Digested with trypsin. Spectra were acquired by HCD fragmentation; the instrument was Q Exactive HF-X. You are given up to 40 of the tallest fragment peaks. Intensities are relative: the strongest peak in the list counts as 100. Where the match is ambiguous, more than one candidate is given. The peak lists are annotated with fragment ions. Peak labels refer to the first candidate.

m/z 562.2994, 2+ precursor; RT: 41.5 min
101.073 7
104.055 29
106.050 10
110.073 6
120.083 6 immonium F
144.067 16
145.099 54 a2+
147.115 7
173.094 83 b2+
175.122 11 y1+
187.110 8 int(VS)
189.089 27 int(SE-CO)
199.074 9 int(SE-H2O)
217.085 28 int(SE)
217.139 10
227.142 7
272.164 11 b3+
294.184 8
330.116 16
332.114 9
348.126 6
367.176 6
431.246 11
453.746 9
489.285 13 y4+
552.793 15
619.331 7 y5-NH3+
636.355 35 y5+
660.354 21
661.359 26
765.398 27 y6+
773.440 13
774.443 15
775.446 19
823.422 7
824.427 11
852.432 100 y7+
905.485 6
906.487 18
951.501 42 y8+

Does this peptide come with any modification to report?
No, none.

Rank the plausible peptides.
#1 TAVSEFSNIR - 0.99